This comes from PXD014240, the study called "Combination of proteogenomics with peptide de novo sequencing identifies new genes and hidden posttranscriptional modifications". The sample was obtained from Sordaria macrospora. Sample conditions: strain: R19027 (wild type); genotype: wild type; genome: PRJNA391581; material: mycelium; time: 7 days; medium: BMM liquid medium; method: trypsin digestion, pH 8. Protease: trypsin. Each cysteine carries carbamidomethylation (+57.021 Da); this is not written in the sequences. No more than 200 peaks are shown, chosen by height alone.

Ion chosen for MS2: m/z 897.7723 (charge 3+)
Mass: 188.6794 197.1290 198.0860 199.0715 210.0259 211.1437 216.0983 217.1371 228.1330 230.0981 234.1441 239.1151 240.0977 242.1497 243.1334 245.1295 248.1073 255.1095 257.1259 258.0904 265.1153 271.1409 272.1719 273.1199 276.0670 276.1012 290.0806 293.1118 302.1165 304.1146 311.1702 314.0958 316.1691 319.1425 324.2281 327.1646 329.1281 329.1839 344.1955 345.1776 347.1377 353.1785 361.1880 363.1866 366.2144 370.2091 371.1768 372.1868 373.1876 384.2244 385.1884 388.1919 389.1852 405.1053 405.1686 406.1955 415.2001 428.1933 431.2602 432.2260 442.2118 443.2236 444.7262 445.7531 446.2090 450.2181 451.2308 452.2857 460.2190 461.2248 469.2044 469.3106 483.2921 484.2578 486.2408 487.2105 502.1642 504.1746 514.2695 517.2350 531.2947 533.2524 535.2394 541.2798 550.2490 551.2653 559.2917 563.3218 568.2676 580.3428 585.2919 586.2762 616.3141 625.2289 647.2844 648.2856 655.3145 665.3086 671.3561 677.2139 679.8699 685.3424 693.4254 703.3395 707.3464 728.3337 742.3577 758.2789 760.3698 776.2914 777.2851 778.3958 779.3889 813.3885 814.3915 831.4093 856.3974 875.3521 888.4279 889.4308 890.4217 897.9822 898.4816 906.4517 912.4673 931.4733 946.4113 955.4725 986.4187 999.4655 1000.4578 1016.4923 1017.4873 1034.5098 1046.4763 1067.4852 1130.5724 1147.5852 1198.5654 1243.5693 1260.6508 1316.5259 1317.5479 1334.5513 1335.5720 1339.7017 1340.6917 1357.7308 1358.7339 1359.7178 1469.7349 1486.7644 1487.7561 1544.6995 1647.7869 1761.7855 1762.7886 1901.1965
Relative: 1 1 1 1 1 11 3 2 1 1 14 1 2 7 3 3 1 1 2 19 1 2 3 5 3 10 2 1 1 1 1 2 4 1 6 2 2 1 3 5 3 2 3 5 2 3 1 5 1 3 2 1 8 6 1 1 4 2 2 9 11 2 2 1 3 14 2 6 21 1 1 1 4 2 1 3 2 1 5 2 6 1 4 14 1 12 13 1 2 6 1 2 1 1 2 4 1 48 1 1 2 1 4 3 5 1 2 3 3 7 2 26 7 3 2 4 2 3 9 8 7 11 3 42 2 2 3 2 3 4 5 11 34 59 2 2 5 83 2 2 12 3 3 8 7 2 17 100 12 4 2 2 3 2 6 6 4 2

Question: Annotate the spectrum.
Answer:
234.1441 → y2 +SK
363.1866 → y3 +E
450.2181 → y4 +S
551.2653 → y5 +T
665.3086 → y6 +N
778.3958 → y7 +I
906.4517 → y8 +Q
1034.5098 → y9 +Q
1147.5852 → y10 +L
1357.7308 → y12 +PL
1486.7644 → y13 +E
276.1012 → b3 +GSM
389.1852 → b4 +L
460.2190 → b5 +A
559.2917 → b6 +V
616.3141 → b7 +G
703.3395 → b8 +S
760.3698 → b9 +G
831.4093 → b10 +A
1334.5513 → b14
1544.6995 → b16 +PL
345.1776 → y3-H2O
533.2524 → y5-H2O
648.2856 → y6-NH3
888.4279 → y8-H2O
444.7262 → y8-H2O 2+
1016.4923 → y9-H2O
1017.4873 → y9-NH3
1130.5724 → y10-NH3
1339.7017 → y12-H2O
1340.6917 → y12-NH3
1469.7349 → y13-NH3
258.0904 → b3-H2O
371.1768 → b4-H2O
442.2118 → b5-H2O
541.2798 → b6-H2O
685.3424 → b8-H2O
742.3577 → b9-H2O
813.3885 → b10-H2O
912.4673 → b11-H2O
248.1073 → a3
361.1880 → a4
432.2260 → a5
531.2947 → a6
198.0860 → int NT-H2O
211.1437 → int PL
216.0983 → int NT
217.1371 → int ML-CO
228.1330 → int IN
242.1497 → int LQ
245.1295 → int ML
257.1259 → int QQ
273.1199 → int GSGA
290.0806 → int CE
304.1146 → int SES
311.1702 → int INT-H2O
316.1691 → int MLA
324.2281 → int PLL
329.1839 → int INT
370.2091 → int LQQ
405.1053 → int DCE
452.2857 → int PLLQ
483.2921 → int LLQQ
504.1746 → int VDCE
580.3428 → int PLLQQ
693.4254 → int PLLQQI
461.2248 → b5 isotope
814.3915 → b10-H2O isotope
889.4308 → y8-H2O isotope
1358.7339 → y12 isotope
1487.7561 → y13 isotope

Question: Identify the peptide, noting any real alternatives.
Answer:
1. GSMLAVGSGAVDCEPLLQQINTSESK, probability 99%
Further peaks fit a co-eluting peptide: EYLEIPAETNAIFER/2 at m/z 897.95, with b2 293.1118, b3 406.1955, y3 451.2308, b4 535.2394, y11 1260.6508